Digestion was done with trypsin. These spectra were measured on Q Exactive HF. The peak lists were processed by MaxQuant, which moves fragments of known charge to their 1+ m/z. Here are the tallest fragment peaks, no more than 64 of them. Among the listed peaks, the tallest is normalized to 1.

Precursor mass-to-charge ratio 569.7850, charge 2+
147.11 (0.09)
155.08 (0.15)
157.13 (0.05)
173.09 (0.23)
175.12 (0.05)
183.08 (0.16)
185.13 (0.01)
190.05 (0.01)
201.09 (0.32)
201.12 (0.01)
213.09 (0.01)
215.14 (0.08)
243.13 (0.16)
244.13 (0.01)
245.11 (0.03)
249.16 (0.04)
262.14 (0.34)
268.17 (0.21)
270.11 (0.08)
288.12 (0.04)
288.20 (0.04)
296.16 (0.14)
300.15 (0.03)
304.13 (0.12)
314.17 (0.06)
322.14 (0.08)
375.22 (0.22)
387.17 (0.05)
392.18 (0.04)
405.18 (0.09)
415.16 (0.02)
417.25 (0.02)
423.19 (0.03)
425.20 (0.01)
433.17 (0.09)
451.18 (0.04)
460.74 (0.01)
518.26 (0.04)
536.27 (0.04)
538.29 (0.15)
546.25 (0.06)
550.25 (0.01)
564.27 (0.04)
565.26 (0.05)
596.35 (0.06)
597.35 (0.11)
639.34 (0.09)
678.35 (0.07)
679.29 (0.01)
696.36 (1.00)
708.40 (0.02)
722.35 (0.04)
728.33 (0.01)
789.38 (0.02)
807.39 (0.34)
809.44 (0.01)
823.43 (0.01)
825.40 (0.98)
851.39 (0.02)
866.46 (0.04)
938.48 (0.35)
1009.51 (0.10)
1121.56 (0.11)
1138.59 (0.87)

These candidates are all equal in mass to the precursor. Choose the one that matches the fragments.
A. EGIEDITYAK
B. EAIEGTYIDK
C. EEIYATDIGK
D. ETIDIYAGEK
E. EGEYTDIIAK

The answer is EAIEGTYIDK, option B.

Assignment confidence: 99%
Peaks accounted for:
* 147.11 = y1
* 262.14 = y2
* 375.22 = y3
* 538.29 = y4
* 639.34 = y5
* 696.36 = y6
* 825.40 = y7
* 938.48 = y8
* 201.09 = b2
* 314.17 = b3
* 244.13 = y2-18
* 245.11 = y2-17
* 678.35 = y6-18
* 807.39 = y7-18
* 460.74 = y8-18^2+
* 183.08 = b2-18
* 296.16 = b3-18
* 425.20 = b4-18
* 173.09 = a2
* 157.13 = int AI-28
* 185.13 = int AI
* 215.14 = int IE-28
* 243.13 = int IE
* 270.11 = int EGT-18
* 288.12 = int EGT
* 300.15 = int IEG
* 304.13 = int GTY-18
* 322.14 = int GTY
* 392.18 = int YID
* 451.18 = int EGTY